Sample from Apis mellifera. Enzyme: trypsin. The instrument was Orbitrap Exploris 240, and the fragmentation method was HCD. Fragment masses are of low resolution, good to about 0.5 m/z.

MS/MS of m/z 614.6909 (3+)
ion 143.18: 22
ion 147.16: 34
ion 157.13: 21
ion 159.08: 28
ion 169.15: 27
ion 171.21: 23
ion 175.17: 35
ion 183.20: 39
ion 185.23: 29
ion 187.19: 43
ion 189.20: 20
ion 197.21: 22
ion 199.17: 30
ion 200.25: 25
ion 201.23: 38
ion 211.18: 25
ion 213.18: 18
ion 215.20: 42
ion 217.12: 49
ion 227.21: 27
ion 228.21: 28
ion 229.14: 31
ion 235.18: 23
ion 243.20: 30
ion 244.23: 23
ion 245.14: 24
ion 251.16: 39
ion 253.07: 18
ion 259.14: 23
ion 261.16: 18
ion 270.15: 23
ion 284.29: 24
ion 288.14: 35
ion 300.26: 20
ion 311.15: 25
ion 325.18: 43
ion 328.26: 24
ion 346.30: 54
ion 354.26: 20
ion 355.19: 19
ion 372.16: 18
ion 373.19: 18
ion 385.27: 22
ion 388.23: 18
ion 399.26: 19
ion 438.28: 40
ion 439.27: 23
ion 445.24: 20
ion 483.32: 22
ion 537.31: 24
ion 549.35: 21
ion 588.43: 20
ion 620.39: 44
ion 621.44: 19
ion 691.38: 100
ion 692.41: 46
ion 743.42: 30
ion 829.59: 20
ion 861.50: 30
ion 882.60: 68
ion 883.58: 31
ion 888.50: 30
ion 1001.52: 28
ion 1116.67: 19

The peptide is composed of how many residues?
19 amino acid residues.

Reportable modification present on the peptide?
No, none.

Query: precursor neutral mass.
1841.051 Da, from (m/z − 1.00728) × 3.

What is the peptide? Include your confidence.
HVSPAGAAVAVPLNIVQAK 0.99

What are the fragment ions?
147.16 y1+; 211.18 b4++; 328.26 y3-H2O+; 346.30 y3+; 445.24 y4+; 549.35 b6+; 620.39 b7+; 621.44 b7+ 13C; 691.38 b8+; 692.41 b8+ 13C; 861.50 b10+; 882.60 y8+; 883.58 y8+ 13C

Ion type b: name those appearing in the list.
b4, b6, b7, b8 and b10.

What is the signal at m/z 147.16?
The ion y1+ accounts for m/z 147.16: the last residue (K), charge 1+.

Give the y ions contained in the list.
y1, y3, y4 and y8.